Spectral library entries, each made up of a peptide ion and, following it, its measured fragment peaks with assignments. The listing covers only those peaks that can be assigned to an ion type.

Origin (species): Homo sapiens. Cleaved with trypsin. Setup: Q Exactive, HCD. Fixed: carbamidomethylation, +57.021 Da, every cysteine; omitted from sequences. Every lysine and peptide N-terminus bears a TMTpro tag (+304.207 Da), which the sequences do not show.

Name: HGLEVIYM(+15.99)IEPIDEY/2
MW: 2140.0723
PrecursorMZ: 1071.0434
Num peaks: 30
136.076 230 imm(Y)
182.081 116 y1
183.149 969 int. PI-CO
211.144 309 int. PI
217.082 179 int. DE-CO
229.118 139 int. EV
245.077 376 int. DE
293.113 124 y2-H2O
311.106 221 int. YM(+15.99)
326.171 663 int. PID
390.169 95 int. M(+15.99)IE
414.278 186 a1
424.190 129 int. IYM(+15.99)
442.273 468 b1
455.213 291 int. EPID
499.294 262 b2
558.822 295 b7(2+)
584.383 126 a3
612.378 295 b3
632.339 145 b8(2+)
636.287 264 y5
713.426 106 a4
741.421 949 b4
812.494 223 a5
840.489 999 b5
925.578 110 a6
953.573 633 b6
1116.637 270 b7
1199.675 157 b8-CH4SO
1263.673 105 b8
Confidence: confident, 99%

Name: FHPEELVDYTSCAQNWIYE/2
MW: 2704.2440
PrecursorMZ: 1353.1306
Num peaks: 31
136.076 178 imm(Y)
159.092 190 imm(W)
232.075 73 int. CA
243.109 92 int. QN
248.070 82 int. SC
273.134 126 int. NW-CO
301.129 145 int. NW
305.214 78 whole tag
311.123 116 y2
314.146 73 int. AQN
356.145 113 int. PEE
360.133 71 int. CAQ
414.214 89 int. NWI
424.288 151 a1
429.188 75 int. QNW
452.283 537 b1
469.229 89 int. PEEL
561.347 321 a2
589.342 999 b2
683.324 87 int. PEELVD
717.865 130 b9(2+)
759.384 99 b10-H2O(2+)
759.884 127 b10-H2O(2+) isotope
768.388 79 b10(2+)
815.436 109 b4
944.479 239 b5
1029.568 71 a6
1057.564 211 b6
1156.631 183 b7
1271.659 273 b8
1434.724 84 b9
Confidence: confident, 99%

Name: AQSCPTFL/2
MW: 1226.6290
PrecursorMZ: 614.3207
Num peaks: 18
101.071 59 imm(Q)
120.081 999 imm(F)
171.113 175 int. PT-CO
181.097 253 int. PT-H2O
199.108 124 int. PT
279.170 147 y2
305.214 123 whole tag
348.257 70 a1
376.251 365 b1
476.315 45 a2
504.310 397 b2
563.348 63 a3
573.332 189 b3-H2O
591.342 310 b3
723.378 253 a4
733.363 80 b4-H2O
751.373 323 b4
931.462 80 b6-H2O
Confidence: confident, 98%

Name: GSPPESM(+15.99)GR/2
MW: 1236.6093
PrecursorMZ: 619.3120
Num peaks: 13
112.087 59 imm(R-NH3)
158.092 103 y1-NH3
175.119 200 y1
215.114 55 y2-NH3
232.140 107 y2
362.236 93 b1
402.209 275 y4-CH4SO
421.273 79 a2
449.268 241 b2
587.313 999 parent-CH4SO(2+)
725.357 188 y7-CH4SO
772.413 71 b5
812.389 44 y8-CH4SO
Confidence: confident, 99%